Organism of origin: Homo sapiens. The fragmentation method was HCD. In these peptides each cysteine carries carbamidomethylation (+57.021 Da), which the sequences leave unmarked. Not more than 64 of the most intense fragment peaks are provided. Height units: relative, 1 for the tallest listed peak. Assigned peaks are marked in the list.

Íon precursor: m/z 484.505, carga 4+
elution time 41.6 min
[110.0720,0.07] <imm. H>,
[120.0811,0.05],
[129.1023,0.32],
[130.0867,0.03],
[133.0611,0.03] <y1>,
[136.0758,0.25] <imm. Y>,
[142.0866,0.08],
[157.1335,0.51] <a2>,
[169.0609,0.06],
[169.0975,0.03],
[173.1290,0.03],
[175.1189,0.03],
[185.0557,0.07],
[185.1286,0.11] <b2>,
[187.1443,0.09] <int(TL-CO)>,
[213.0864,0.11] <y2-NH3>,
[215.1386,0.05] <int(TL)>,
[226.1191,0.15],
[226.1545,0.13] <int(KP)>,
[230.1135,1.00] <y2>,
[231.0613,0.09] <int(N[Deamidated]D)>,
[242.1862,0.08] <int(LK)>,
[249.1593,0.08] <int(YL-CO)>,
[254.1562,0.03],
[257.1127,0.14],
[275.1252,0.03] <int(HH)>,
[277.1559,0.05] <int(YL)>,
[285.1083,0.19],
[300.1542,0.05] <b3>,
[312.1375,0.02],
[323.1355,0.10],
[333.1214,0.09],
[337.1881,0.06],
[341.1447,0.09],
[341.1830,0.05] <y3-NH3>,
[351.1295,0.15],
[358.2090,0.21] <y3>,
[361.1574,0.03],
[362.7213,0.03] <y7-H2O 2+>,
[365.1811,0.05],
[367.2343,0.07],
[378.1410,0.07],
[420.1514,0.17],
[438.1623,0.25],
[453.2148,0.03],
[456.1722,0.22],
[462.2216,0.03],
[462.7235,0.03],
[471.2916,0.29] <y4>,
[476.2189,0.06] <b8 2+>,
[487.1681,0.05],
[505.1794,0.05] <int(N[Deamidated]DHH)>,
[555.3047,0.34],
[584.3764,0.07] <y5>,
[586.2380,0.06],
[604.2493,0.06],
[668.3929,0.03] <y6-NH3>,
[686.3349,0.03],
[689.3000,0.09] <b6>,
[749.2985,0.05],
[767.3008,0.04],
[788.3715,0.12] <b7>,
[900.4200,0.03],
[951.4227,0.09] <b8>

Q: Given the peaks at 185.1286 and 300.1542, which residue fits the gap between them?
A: Observed difference: 115.0256. Matching residue: asparagine (N) with deamidation. Residue mass: 115.0269.

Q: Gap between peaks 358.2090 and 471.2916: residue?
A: The interval measures 113.0826 and matches leucine or isoleucine (L/I), residue mass 113.0841.

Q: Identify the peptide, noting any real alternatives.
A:
#1 ALN[Deamidated]DHHVYLEGTLLKPN | 99%

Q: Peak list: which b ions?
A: b2, b3, b6, b7 and b8.

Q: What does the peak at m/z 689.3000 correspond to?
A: The signal at m/z 689.3000 corresponds to b6, namely the first 6 residues (ALNDHH), charge 1+.

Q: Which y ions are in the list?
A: y1, y2, y3, y4 and y5.